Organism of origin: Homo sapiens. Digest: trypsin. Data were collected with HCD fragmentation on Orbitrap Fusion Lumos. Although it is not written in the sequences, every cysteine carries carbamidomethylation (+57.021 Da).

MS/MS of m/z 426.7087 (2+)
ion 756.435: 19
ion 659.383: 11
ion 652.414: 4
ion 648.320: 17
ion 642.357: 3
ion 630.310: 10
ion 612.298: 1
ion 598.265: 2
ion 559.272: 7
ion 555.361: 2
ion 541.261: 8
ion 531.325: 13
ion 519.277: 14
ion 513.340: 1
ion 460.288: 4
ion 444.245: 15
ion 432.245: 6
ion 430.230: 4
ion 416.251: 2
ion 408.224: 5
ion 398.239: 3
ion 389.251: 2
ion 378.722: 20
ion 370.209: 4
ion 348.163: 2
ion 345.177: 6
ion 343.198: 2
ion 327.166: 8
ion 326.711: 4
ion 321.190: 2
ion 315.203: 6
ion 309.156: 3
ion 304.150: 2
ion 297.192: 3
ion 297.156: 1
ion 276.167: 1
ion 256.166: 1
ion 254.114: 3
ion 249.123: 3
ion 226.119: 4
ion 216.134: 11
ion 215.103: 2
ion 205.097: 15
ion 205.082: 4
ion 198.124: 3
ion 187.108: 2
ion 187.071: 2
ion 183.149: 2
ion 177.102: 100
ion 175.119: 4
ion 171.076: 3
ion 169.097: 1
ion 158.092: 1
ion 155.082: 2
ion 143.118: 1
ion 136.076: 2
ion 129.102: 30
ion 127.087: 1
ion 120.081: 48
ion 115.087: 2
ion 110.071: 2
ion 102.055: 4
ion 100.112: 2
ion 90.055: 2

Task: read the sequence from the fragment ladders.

The neutral mass calculated from the precursor m/z 426.7087 and charge 2+ is 851.403 Da.

y ladder, read from the C-terminal end, beginning with water plus a proton (19.018):
y1 90.055: +71.037 = A
y2 205.082: +115.027 = D
y3 304.150: +99.068 = V
y4 432.245: +128.095 = K
y5 519.277: +87.032 = S
y6 648.320: +129.043 = E
Mass difference, last y ion to MH+: 204.09 = tentatively F + G, order unknown

These steps get as far as {204.09}ESKVDA, leaving the gaps open.

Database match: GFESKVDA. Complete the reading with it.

204.09 = GF (calculated 204.090)
The whole peptide comes to 851.402 Da, against 851.403 measured.

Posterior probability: 0.99
Identified fragments: 177.102 -> a2, 120.081 -> imm F, 648.320 -> y6, 205.097 -> b2, 444.245 -> ESKV internal, 519.277 -> y5, 216.134 -> SK internal, 630.310 -> y6-H2O, 327.166 -> ESK-H2O internal, 345.177 -> ESK internal, 432.245 -> y4, 315.203 -> SKV internal, 430.230 -> SKVD internal, 205.082 -> y2, 102.055 -> imm E, 297.192 -> SKV-H2O internal, 198.124 -> SK-H2O internal, 90.055 -> y1, 215.103 -> VD internal, 187.108 -> VD-CO internal, 187.071 -> y2-H2O, 304.150 -> y3, 343.198 -> KVD internal